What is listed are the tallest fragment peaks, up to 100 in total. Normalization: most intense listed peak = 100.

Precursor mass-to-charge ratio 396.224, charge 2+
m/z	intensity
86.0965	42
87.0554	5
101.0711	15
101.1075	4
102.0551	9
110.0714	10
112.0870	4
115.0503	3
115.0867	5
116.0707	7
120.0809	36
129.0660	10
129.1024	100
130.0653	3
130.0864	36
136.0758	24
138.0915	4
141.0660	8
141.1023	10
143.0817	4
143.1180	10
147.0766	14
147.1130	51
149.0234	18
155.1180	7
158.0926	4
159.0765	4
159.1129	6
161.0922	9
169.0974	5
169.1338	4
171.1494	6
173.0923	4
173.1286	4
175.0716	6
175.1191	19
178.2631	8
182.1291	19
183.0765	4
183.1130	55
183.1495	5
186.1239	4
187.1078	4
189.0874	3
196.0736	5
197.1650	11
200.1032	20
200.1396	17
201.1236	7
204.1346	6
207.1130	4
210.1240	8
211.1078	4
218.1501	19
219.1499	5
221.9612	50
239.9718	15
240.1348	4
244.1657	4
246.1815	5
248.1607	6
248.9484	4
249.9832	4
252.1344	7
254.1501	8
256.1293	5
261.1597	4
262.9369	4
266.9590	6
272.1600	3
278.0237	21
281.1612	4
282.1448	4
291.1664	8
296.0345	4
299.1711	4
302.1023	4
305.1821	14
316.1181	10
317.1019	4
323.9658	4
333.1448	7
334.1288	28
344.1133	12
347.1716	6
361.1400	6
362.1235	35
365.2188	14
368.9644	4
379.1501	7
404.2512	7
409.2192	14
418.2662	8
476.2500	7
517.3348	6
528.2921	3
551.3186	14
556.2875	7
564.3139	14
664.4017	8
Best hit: QVAQFAK
Estimated confidence: 98%
Other contenders: n/a
PTMs: none; Intensity explained: 33%; Bonds covered: 5 of 6; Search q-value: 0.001; Order not shown by the fragments: Q1-V2
Assigned peaks:
| m/z | ion |
|---|---|
| 129.1024 | y1-H2O |
| 147.1130 | y1 |
| 130.0864 | y1-NH3 |
| 120.0809 | Imm-F |
| 218.1501 | y2 |
| 200.1396 | a2 |
| 101.0711 | a1 |
| 409.2192 | b4-H2O |
| 564.3139 | y5 |
| 365.2188 | y3 |
| 210.1240 | b2-H2O |
| 476.2500 | y4-NH3 |
| 556.2875 | b5-H2O |
| 201.1236 | y2-NH3 |
| 347.1716 | internal-AQF |
| 101.1075 | Imm-K |
| 282.1448 | b3-NH3 |
| 281.1612 | b3-H2O |
| 299.1711 | b3 |
| 211.1078 | b2-NH3 |
Looks chimeric with: KIFVGTK/2 at m/z 396.75, with y2 248.1607, y3 305.1821, y4 404.2512, y5 551.3186, y6 664.4017

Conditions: Proteolytic enzyme: trypsin. For these measurements the instrument was Orbitrap Fusion Lumos and fragmentation was done by HCD.